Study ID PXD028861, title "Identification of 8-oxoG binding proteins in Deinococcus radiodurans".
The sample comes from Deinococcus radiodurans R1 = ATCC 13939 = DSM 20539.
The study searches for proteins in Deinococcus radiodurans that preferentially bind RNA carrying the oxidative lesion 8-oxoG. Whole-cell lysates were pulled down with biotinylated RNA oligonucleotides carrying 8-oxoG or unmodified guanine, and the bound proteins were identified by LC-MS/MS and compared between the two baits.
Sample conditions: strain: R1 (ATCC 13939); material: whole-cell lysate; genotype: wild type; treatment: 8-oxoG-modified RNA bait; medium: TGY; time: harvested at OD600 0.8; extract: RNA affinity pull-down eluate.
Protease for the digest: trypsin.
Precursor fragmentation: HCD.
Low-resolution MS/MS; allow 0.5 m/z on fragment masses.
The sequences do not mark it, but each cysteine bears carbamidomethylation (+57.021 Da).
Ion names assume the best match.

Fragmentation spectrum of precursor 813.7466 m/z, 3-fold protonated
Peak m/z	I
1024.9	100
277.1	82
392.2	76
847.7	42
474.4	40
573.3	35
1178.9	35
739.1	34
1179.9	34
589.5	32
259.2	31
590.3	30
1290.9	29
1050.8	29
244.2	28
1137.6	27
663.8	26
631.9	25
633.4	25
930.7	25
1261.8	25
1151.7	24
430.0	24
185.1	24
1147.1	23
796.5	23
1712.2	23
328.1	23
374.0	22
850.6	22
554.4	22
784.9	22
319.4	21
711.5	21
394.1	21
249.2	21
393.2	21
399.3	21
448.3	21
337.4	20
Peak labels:
1024.9 → y19 2+
277.1 → b2
392.2 → b3
474.4 → y4
573.3 → y5
1178.9 → y11
589.5 → y11 2+
259.2 → b2-H2O or y2-NH3
633.4 → y12 2+
1261.8 → b11
249.2 → a2
393.2 → b3 13C
Sequence: M(+15.99)EDPTVKPM(+15.99)LSPSQGVHVVVEK
Assignment confidence: 90%
Other possibilities: none
Mods: oxidation on M1 and oxidation on M9
Calculated monoisotopic mass: 2438.2185 Da
Precursor error: -0.2 ppm
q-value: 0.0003
Species: Deinococcus radiodurans
Stretches of unproven order: M1-E2, P4-L10, P12-H17, V19-K22